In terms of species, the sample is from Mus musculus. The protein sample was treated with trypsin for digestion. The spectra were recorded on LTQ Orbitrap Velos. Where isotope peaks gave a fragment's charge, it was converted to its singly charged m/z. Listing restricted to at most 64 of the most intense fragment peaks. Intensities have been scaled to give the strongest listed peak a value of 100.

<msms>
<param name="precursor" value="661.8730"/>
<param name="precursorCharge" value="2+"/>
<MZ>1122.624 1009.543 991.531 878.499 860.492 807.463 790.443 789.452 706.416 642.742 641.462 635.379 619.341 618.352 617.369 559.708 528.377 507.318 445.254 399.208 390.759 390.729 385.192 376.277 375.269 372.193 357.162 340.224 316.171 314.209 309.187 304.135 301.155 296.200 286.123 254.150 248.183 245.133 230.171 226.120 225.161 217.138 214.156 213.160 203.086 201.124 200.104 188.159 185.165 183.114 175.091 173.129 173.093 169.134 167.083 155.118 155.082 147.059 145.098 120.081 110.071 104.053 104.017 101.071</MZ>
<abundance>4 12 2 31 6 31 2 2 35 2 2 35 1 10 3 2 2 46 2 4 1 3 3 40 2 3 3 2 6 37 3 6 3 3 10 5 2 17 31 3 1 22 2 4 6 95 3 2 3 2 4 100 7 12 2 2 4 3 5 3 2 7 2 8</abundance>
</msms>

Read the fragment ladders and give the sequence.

For precursor m/z 661.8730 and charge 2+: neutral mass 1321.731 Da.

From a start of water plus a proton (19.018), the y ions read from the C-terminal end:
y1 376.277: +357.259 = K(+229.16)
y2 507.318: +131.041 = M
y3 635.379: +128.061 = Q
y4 706.416: +71.037 = A
y5 807.463: +101.047 = T
y6 878.499: +71.036 = A
y7 1009.543: +131.044 = M
y8 1122.624: +113.081 = L/I
Whole peptide (MH+) minus the last y ion: 200.11 = a gap that may be L/I + S, or T + V (this step gives no order)

Start at 1.007 (a proton) and follow the b series from the N-terminus:
b2 201.124: +200.117 = a gap that may be L/I + S, or T + V (this step gives no order)
b3 314.209: +113.085 = L/I
b4 445.254: +131.045 = M

What the steps support is <gap 200.117>LMATAQMK[+229.1629]; they leave the rest open. L is written for L/I.

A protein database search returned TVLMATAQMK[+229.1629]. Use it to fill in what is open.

TV weighs 200.116, for the gap of 200.117.
Peptide mass: 1321.730 Da (calculated).

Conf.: secure, 99%
Matched peaks: immonium Q (101.071), immonium M (104.053), internal-AT-CO (145.098), internal-AT-H2O (155.082), internal-AT (173.093), a2 (173.129), internal-MA-CO (175.091), b2-H2O (183.114), internal-VL-CO (185.165), internal-AQ (200.104), b2 (201.124), internal-MA (203.086), internal-VL (213.160), internal-LM-CO (217.138), intact tag (230.171), internal-LM (245.133), internal-MAT-H2O (286.123), b3-H2O (296.200), internal-TAQ (301.155), internal-MAT (304.135), b3 (314.209), internal-LMA (316.171), y1 (376.277), b4 (445.254), y2 (507.318), y3-H2O (617.369), y3-NH3 (618.352), y3 (635.379), y4 (706.416), y5-H2O (789.452), y5-NH3 (790.443), y5 (807.463), y6-H2O (860.492), y6 (878.499), y7-H2O (991.531), y7 (1009.543), y8 (1122.624)